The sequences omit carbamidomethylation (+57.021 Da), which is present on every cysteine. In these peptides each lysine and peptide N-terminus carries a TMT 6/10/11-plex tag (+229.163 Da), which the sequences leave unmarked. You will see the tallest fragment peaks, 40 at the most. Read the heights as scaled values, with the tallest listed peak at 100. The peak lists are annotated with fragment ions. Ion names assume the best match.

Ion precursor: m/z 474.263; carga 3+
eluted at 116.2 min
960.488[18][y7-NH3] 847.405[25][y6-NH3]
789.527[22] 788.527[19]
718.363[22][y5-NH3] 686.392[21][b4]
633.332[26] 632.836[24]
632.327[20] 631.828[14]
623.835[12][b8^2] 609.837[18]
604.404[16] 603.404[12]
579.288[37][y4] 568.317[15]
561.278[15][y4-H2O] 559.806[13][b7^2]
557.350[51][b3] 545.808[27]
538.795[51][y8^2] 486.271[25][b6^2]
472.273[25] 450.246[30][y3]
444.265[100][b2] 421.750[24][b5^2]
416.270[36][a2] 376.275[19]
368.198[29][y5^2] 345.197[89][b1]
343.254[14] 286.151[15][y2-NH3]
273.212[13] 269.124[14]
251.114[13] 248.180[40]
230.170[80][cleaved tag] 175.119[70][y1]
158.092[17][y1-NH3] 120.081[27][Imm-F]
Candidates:
1. DVLEREFQR, confident, 99%
Theoretical neutral mass: 1419.7673 Da
Cleavages seen: 8 of 8
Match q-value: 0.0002
Taxon: Homo sapiens
Measured neutral mass: 1419.767 Da
Residues the ladder does not order: none

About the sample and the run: The sample under study is from Homo sapiens. Recorded for this sample: material: lung tissue; clinical group: never-smoker lung adenocarcinoma without EGFR or ALK alteration; extract: tryptic peptides, high-pH reversed-phase fraction, global proteome; fraction: 1. Protease for the digest: trypsin. Acquisition: HCD on Q Exactive.